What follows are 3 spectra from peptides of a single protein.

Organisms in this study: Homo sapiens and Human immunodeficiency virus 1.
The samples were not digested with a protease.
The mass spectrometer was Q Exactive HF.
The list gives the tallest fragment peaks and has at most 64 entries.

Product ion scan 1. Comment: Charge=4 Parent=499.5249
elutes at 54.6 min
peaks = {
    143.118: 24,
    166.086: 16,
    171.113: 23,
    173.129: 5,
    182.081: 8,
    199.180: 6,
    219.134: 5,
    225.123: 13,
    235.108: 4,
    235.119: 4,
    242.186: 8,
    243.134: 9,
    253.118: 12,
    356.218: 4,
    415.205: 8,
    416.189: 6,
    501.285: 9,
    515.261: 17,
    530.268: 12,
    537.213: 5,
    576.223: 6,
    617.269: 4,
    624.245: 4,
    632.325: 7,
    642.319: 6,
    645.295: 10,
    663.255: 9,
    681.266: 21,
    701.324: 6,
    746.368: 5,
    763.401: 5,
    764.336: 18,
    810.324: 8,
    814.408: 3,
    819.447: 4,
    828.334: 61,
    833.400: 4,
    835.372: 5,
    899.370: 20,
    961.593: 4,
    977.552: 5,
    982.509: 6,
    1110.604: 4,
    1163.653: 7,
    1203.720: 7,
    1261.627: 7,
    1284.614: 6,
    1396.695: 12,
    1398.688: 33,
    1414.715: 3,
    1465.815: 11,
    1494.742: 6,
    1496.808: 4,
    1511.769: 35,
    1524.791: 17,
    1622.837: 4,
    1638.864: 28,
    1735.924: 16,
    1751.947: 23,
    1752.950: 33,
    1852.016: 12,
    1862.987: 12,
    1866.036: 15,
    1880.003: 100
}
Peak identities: 530.268 y5+, 645.295 y6+ +D, 1261.627 y11+, 1398.688 y12+ +H, 1511.769 y13+ +I, 1752.950 y15+ +LK, 1866.036 y16+ +I, 243.134 b2+ +[Acetyl]-SI, 356.218 b3+ +L, 961.593 b8+, 1203.720 b10+ +EI, 1465.815 b12+ +FD, 1880.003 b16+, 1494.742 y13-NH3+, 1622.837 y14-NH3+, 1735.924 y15-NH3+, 225.123 b2-H2O+, 1862.987 b16-NH3+, 1852.016 a16+, 242.186 int LK, 415.205 int SRGN, 416.189 int DSRG
Top hit: [Acetyl]-SILKIHAREIFDSRGNP
Reliability: 0.99
Alternative assignments: none close
Another precursor seems to contribute: VAFGSHM[Oxidation]SF, 2+, precursor 499.72. Ions: 166.086 y1+, 171.113 b2+, 253.118 y2+, 537.213 y4+, 624.245 y5+, 681.266 y6+, 828.334 y7+, 899.370 y8+

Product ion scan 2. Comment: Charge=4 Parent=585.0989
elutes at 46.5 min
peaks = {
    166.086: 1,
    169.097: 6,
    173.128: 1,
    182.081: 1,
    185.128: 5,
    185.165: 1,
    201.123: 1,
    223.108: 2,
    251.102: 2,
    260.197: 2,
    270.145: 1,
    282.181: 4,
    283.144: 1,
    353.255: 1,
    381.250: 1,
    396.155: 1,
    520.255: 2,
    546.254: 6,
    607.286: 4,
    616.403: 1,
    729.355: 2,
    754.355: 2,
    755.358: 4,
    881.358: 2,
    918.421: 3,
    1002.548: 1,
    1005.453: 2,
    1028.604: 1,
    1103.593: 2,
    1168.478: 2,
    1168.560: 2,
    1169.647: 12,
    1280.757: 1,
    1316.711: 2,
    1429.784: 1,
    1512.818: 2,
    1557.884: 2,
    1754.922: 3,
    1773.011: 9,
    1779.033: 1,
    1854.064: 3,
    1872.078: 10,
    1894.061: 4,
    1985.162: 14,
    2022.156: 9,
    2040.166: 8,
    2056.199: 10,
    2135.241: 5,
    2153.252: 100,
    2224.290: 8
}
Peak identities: 260.197 y2+ +KL, 616.403 y5+ +KID, 1002.548 y8+ +EQE, 1103.593 y9+ +T, 1316.711 y11+ +NV, 1429.784 y12+ +L, 1557.884 y13+ +K, 1773.011 y15+ +SK, 1872.078 y16+ +V, 1985.162 y17+ +L, 2056.199 y18+ +A, 1028.604 y18++, 2153.252 y19+ +P, 2224.290 y20+ +A, 185.128 b2+ +IA, 282.181 b3+ +P, 1854.064 y16-H2O+, 2135.241 y19-H2O+, 169.097 int AP, 173.128 int VT-CO, 201.123 int VT, 381.250 int PALV
Top hit: IAPALVSKKLNVTEQEKIDKL
Reliability: 0.99
Alternative assignments: none close

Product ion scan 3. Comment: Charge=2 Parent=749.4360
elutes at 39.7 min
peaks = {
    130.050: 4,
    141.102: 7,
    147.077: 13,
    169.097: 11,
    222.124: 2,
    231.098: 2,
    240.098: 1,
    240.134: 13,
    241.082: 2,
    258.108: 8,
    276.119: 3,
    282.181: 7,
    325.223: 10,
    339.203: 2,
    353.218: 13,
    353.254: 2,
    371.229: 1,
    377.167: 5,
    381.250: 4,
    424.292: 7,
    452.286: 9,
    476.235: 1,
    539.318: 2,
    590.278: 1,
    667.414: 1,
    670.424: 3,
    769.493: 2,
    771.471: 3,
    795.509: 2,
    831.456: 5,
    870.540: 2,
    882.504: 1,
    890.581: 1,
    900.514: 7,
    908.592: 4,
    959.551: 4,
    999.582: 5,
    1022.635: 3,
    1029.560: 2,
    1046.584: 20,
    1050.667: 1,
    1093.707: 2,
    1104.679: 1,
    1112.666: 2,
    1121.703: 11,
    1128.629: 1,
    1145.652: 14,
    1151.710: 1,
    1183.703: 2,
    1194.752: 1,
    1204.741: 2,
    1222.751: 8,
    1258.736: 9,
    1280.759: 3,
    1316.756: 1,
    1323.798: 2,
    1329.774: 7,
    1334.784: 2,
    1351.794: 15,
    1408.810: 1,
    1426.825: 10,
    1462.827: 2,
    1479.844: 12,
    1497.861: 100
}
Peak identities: 147.077 y1+ +Q, 276.119 y2+ +E, 377.167 y3+ +T, 476.235 y4+ +V, 590.278 y5+ +N, 831.456 y7+ +KL, 959.551 y8+ +K, 1046.584 y9+ +S, 1145.652 y10+ +V, 1258.736 y11+ +L, 1329.774 y12+ +A, 1426.825 y13+ +P, 169.097 b2+ +AP, 240.134 b3+ +A, 353.218 b4+ +L, 452.286 b5+ +V, 539.318 b6+ +S, 667.414 b7+ +K, 795.509 b8+ +K, 908.592 b9+ +L, 1022.635 b10+ +N, 1121.703 b11+ +V, 1222.751 b12+ +T, 1351.794 b13+ +E, 130.050 y1-NH3+, 258.108 y2-H2O+, 1029.560 y9-NH3+, 1128.629 y10-NH3+, 1408.810 y13-H2O+, 222.124 b3-H2O+, 890.581 b9-H2O+, 1104.679 b11-NH3+, 1204.741 b12-H2O+, 141.102 a2+, 325.223 a4+, 424.292 a5+, 1093.707 a11+, 1194.752 a12+, 1323.798 a13+, 1497.861 parent+, 231.098 int TE, 282.181 int PAL, 371.229 int ALVS, 381.250 int PALV
Top hit: APALVSKKLNVTEQ
Reliability: 0.99
Alternative assignments: none close

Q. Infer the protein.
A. Alpha-enolase (ENO1, P06733, Homo sapiens).

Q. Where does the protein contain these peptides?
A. SILKIHAREIFDSRGNP (2-18), IAPALVSKKLNVTEQEKIDKL (73-93), APALVSKKLNVTEQ (74-87).

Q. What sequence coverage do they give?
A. They cover 9% of the protein, 38 of its 434 residues.